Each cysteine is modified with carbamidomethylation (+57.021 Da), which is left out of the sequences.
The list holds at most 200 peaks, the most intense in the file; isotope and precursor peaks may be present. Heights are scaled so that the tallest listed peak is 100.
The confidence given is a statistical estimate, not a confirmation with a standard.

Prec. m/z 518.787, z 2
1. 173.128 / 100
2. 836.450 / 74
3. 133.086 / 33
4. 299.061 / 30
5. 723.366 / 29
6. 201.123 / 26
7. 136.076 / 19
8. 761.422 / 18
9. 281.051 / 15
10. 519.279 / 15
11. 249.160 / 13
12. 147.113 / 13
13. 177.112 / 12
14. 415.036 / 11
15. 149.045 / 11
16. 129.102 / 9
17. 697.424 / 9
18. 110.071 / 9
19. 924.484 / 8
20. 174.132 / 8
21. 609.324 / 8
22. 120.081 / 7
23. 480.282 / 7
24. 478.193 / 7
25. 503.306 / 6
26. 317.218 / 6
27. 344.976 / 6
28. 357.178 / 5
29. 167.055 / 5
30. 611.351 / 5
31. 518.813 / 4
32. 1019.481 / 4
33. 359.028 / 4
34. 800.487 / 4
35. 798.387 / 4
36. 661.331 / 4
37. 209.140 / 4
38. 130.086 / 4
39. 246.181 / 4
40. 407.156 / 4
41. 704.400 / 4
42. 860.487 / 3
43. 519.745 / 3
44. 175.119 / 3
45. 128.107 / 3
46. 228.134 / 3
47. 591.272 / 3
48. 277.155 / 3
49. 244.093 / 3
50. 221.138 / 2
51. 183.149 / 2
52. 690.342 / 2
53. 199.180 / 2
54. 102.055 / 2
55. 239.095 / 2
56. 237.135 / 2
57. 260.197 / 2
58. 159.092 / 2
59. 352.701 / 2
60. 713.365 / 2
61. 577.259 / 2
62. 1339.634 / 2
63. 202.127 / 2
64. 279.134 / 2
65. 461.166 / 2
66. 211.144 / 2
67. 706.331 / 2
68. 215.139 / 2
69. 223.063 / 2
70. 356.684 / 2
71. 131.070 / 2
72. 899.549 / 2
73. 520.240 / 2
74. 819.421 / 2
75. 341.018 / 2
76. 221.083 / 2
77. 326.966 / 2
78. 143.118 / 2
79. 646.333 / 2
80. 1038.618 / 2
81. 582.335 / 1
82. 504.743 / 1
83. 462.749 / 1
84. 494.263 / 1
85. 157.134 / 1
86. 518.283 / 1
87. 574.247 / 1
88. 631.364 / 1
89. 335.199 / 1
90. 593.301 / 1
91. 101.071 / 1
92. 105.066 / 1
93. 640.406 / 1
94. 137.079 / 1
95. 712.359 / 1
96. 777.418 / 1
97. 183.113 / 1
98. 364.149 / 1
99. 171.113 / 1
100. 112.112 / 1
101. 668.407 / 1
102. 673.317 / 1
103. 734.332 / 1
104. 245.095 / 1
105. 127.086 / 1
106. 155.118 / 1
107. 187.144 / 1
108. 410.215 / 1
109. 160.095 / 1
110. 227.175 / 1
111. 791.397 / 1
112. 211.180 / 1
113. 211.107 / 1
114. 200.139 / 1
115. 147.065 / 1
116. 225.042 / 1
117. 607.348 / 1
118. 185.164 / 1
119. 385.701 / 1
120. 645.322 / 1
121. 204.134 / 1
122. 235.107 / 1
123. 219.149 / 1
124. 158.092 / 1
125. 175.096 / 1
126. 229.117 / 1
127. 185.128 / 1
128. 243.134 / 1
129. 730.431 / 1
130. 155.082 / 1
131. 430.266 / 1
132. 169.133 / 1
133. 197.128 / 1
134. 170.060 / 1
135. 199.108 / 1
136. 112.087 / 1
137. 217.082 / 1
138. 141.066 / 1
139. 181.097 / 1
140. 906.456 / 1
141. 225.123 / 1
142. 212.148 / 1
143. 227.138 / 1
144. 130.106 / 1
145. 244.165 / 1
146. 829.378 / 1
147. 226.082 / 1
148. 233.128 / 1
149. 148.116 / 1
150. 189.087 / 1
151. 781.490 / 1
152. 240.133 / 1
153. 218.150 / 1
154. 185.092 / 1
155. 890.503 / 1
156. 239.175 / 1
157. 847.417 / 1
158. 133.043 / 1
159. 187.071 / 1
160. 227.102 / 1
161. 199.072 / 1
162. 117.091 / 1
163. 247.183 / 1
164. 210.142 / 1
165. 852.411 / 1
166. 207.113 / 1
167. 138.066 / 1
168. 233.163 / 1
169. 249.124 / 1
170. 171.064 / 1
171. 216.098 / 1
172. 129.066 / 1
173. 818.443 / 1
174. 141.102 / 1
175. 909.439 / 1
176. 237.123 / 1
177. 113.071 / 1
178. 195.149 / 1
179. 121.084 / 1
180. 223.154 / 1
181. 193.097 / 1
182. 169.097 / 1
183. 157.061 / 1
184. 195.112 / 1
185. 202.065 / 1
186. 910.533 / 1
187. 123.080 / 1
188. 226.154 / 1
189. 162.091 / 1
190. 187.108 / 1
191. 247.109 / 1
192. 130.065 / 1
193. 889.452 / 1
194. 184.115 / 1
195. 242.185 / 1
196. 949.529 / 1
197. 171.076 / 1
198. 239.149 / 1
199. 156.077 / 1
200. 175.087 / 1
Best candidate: SILNEYAVK
How sure: 0.99
Bond coverage: 8 of 8
Observed mass: 1035.559 Da
Matched peaks:
a2 173.128
y7 836.450
y6 723.366
b2 201.123
imm(Y) 136.076
y1 147.113
y1-H2O 129.102
a2 iso1 174.132
y5 609.324
y4 480.282
internal-NEYA 478.193
y3 317.218
internal-LNE 357.178
y1-NH3 130.086
y2 246.181
internal-NEY 407.156
internal-LN 228.134
internal-NE 244.093
internal-IL-CO 199.180
imm(E) 102.055
b2 iso1 202.127
internal-LNEY 520.240
y7-NH3 819.421
internal-AV-CO 143.118
imm(Y) iso1 137.079
b2-H2O 183.113
internal-EYA 364.149
internal-AV 171.113
internal-NE iso1 245.095
y7-NH3(2+) 410.215
internal-IL 227.175
b7 791.397
internal-LN-CO 200.139
internal-YA 235.107
y1-H2O iso1 130.106
internal-NE-H2O 226.082
y1 iso1 148.116
y2 iso1 247.183
internal-YA-CO 207.113
internal-NE-CO 216.098
y7-H2O 818.443
b2-H2O iso1 184.115
y8 949.529

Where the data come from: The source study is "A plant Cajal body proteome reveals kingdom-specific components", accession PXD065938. Derived from Nicotiana benthamiana. Conditions of this sample: material: leaf nuclear fractions and isolated Cajal bodies; extract: fluorescence-activated sorted nuclei and particles, crosslink reversed; method: label-free, Orbitrap Exploris 480, top20 HCD; pooled peak list. Protease used: trypsin. Charge deconvolution was applied to those fragments whose charge was readable.